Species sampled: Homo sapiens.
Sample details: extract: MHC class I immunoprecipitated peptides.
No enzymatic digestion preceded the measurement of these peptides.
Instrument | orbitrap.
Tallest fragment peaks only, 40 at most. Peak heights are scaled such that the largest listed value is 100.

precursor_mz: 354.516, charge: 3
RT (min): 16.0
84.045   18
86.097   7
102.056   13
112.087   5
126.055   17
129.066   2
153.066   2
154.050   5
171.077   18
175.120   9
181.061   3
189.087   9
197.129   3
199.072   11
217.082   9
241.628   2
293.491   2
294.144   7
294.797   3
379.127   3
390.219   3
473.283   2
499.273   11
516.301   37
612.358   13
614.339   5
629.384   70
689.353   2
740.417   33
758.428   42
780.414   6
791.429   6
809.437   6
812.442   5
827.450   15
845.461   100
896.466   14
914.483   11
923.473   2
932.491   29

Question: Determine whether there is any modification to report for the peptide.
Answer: Negative.

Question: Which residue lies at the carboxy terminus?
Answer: Arginine, symbol R.

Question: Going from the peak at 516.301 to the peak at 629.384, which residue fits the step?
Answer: With a residue mass of 113.084, leucine or isoleucine (L/I) matches the gap of 113.083.

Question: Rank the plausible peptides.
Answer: ESSELGQRR
Assignment confidence: 99%

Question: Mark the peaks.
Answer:
mz,ion
84.045,imm(E-H2O)
86.097,imm(L/I)
102.056,a1+
112.087,imm(R-NH3)
175.120,y1+
189.087,a2+
199.072,b2-H2O+
217.082,b2+
499.273,y4-NH3+
516.301,y4+
612.358,y5-NH3+
629.384,y5+
740.417,y6-H2O+
758.428,y6+
827.450,y7-H2O+
845.461,y7+
914.483,y8-H2O+
932.491,y8+